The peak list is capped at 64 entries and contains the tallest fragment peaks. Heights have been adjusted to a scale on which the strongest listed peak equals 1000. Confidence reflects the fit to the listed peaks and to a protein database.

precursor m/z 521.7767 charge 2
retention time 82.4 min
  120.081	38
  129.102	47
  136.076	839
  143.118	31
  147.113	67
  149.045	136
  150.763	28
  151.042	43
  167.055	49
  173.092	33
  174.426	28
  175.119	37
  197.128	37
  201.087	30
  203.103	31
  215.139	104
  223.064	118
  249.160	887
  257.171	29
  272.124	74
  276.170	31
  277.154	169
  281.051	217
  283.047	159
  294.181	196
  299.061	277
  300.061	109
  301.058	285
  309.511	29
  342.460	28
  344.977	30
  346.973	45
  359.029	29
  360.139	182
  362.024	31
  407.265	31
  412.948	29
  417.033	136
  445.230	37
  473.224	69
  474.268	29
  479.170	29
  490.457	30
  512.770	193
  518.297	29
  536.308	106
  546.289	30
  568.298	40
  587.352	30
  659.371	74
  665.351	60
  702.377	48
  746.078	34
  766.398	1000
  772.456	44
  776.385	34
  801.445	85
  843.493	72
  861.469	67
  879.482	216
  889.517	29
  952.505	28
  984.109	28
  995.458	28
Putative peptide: YLTEEIFK (confidence 99%)
Modifications: none; Elemental formula: C50H75N9O15; Theoretical neutral mass: 1041.5383 Da; Bond coverage: 7 of 7; From protein: asparagine--tRNA ligase (CHLRE_03g193800v5, A0A2K3DYJ4); Protein positions: 378-385; Protein's organism: Chlamydomonas reinhardtii; Residues whose order the peaks leave open: none
Ions assigned: 120.081 = Imm-F; 129.102 = y1-H2O; 136.076 = Imm-Y; 147.113 = y1; 197.128 = int(LT-H2O); 215.139 = int(LT); 249.160 = a2; 276.170 = y2-H2O; 277.154 = b2; 294.181 = y2; 360.139 = int(TEE); 407.265 = y3; 473.224 = int(LTEE); 512.770 = precursor-H2O++; 518.297 = y4-H2O; 536.308 = y4; 665.351 = y5; 766.398 = y6; 861.469 = y7-H2O; 879.482 = y7
Probably mixed in: AEALLEELR [z=2] - 175.119 = y1; 201.087 = b2; 272.124 = b3; 546.289 = y4; 659.371 = y5; 772.456 = y6; 843.493 = y7

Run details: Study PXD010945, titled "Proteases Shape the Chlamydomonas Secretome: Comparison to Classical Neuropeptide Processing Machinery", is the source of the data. This one is from Chlamydomonas reinhardtii. The digestion used trypsin. The experiment used Orbitrap Fusion as its mass spectrometer.